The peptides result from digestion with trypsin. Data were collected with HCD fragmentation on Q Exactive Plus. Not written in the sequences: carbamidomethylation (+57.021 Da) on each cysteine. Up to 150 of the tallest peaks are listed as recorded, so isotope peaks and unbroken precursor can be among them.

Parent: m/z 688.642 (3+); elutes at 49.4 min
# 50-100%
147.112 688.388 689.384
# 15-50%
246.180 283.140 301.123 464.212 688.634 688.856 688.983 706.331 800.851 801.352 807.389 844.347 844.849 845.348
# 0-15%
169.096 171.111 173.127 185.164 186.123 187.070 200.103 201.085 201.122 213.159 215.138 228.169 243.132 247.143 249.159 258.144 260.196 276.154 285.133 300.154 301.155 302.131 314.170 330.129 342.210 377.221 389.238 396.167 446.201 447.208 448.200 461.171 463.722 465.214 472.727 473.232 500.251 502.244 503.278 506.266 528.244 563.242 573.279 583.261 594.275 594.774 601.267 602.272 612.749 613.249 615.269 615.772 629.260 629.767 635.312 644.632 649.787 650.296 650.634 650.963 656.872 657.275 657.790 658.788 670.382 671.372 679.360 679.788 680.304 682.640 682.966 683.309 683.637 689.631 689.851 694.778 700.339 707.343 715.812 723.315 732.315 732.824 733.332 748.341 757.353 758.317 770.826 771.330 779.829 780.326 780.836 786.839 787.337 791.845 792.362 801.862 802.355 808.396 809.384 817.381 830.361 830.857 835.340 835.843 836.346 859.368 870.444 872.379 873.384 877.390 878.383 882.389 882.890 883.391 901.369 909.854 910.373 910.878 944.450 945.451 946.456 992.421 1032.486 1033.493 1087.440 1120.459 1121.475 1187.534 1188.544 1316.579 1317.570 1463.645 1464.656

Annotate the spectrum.
y1 (147.112), y2 (246.180), y3 (377.221), y4 (506.266), y5 (635.312), y6 (706.331), y7 (807.389), y8 (944.450), y8(2+) (472.727), y11 (1187.534), y11(2+) (594.275), y12 (1316.579), y13 (1463.645), y13(2+) (732.315), y14(2+) (800.851), y15(2+) (882.389), y17(3+) (650.296), b4 (464.212), b5 (601.267), b6 (748.341), b7 (877.390), b10 (1120.459), b11(2+) (629.260), b12(2+) (679.788), b14(2+) (779.829), b15(2+) (844.347), b16(2+) (909.854), y2-H2O (228.169), y8-H2O(2+) (463.722), y9-H2O(2+) (528.244), y12-H2O(2+) (649.787), y13-H2O(2+) (723.315), y14-H2O(2+) (791.845), b3-H2O (283.140), b4-H2O (446.201), b5-H2O (583.261), b7-H2O (859.368), b14-H2O(2+) (770.826), b15-H2O(2+) (835.340), b16-NH3(2+) (901.369), a5 (573.279), precursor-H2O(3+) (682.640), precursor-NH3(3+) (682.966), GK internal (186.123), EG internal (187.070), AE internal (201.085), HF internal (285.133), TAE internal (302.131), AEE internal (330.129), AEEM internal (461.171), b4-H2O+i (447.208), b4+i (465.214), y8(2+)+i (473.232), y11(2+)+i (594.774), b5+i (602.272), b11(2+)+i (629.767), y17(3+)+i (650.634), y17(3+)+2i (650.963), b14-H2O(2+)+i (771.330), b14(2+)+i (780.326), y14(2+)+i (801.352), y7+i (808.396), b15-H2O(2+)+i (835.843), b15-H2O(2+)+2i (836.346), b15(2+)+i (844.849), b15(2+)+2i (845.348), y15(2+)+i (882.890), y15(2+)+2i (883.391), y8+i (945.451), y8+2i (946.456), y11+i (1188.544), y13+i (1464.656)

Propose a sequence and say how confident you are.
#1 DGKYHFEGGEHTAEEMVK	confident